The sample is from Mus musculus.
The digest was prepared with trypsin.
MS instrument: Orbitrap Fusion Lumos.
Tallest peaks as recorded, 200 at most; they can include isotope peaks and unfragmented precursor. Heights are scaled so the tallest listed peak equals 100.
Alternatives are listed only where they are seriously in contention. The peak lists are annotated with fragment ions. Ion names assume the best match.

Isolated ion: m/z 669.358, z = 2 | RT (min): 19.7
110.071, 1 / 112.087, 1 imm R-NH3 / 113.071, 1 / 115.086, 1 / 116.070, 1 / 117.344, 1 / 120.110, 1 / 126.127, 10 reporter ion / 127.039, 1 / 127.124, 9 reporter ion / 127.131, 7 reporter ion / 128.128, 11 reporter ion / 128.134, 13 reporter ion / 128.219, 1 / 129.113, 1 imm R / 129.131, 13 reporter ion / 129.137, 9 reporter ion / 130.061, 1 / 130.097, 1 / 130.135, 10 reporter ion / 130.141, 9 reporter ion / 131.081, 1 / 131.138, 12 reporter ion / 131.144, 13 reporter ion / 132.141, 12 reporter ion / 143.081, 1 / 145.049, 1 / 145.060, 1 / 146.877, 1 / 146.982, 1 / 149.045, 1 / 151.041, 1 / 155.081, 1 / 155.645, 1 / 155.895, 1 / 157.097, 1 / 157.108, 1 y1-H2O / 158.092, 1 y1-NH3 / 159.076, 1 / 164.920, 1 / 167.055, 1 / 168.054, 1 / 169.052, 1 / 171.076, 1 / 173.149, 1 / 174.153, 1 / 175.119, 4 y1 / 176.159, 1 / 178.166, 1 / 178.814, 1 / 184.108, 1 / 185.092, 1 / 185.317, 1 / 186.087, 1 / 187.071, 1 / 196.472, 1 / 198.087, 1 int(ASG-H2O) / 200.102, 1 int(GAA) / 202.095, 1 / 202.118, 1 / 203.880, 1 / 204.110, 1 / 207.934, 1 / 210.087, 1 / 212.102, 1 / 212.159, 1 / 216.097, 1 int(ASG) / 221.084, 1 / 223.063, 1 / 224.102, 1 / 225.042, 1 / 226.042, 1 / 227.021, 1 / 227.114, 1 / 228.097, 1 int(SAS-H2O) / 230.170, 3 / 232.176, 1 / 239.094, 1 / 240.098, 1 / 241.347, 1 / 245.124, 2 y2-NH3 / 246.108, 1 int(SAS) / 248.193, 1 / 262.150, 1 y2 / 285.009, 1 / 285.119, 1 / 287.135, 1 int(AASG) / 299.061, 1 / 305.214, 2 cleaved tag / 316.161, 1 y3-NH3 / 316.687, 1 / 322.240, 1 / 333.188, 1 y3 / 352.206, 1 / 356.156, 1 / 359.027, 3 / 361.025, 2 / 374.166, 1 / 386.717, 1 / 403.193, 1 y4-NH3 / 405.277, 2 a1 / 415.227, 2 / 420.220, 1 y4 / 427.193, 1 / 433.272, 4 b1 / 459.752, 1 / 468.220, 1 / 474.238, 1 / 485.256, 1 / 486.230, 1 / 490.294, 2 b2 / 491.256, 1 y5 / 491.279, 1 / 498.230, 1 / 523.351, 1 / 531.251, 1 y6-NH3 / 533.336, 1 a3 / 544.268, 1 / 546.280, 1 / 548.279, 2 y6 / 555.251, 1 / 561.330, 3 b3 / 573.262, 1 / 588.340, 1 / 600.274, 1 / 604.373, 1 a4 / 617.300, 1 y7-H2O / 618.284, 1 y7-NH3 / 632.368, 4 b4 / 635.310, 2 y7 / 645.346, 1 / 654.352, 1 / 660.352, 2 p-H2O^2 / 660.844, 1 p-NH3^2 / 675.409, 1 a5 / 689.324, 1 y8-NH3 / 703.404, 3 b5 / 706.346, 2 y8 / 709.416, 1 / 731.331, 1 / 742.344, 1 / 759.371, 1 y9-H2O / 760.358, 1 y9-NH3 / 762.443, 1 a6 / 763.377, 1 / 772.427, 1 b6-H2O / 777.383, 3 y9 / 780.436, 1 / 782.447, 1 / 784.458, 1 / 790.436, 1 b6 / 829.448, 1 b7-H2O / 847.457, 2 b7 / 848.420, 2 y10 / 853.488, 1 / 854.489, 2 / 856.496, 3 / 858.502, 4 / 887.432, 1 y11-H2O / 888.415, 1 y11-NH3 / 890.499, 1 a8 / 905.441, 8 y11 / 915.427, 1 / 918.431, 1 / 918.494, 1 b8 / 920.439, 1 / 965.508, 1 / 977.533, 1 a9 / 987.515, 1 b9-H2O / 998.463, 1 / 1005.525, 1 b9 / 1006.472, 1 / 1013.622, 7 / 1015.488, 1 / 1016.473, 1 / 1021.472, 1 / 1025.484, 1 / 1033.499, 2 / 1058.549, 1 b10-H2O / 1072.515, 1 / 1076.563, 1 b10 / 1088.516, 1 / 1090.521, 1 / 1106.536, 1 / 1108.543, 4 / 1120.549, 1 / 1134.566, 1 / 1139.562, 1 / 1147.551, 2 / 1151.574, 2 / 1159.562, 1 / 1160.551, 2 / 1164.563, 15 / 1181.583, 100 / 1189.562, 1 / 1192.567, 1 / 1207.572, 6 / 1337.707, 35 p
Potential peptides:
#1 [TMTpro]-QGAAASGASASR	confident, 99%
Modified residues: a TMTpro tag on the N-terminus
Calculated monoisotopic mass: 1336.7020 Da
Matched intensity: 54%
Organism: Mus musculus
Precursor neutral mass: 1336.701 Da